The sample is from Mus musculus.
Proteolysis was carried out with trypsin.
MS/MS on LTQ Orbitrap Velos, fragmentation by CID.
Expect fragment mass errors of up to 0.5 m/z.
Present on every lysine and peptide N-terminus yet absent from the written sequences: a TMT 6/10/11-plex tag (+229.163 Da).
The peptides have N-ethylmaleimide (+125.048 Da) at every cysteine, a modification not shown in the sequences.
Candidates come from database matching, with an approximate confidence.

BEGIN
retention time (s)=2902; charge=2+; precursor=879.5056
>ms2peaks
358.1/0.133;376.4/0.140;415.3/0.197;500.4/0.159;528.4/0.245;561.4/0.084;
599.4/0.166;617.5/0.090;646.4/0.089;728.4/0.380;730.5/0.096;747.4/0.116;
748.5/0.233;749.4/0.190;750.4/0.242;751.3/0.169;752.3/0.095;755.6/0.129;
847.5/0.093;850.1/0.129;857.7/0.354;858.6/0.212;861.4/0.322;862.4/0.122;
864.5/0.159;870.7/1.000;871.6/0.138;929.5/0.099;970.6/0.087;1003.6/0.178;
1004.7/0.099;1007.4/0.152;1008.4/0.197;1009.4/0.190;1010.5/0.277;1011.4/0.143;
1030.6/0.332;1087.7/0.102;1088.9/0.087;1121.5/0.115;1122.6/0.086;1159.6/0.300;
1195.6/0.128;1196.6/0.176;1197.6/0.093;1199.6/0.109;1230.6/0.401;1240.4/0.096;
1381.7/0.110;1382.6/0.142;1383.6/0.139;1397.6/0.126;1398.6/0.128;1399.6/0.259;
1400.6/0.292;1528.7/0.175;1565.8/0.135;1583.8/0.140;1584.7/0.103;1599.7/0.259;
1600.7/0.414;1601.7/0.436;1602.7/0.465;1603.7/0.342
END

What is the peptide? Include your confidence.
* QGLAETSSPVAISLR (prob. 99%)

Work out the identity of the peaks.
358.1 = b1; 415.3 = b2; 500.4 = a3; 528.4 = b3; 599.4 = b4; 728.4 = b5; 755.6 = y7; 870.7 = prec-H2O 2+; 929.5 = y9; 1003.6 = b8; 1004.7 = b8 iso1; 1030.6 = y10; 1159.6 = y11; 1199.6 = b10; 1230.6 = y12; 1400.6 = y14; 1565.8 = b14-H2O; 1583.8 = b14; 1584.7 = b14 iso1

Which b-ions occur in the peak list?
b1, b2, b3, b4, b5, b8, b10 and b14.

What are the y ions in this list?
y7, y9, y10, y11, y12 and y14.

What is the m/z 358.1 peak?
Peak at m/z 358.1, assigned b1: the first residue (Q), charge 1+.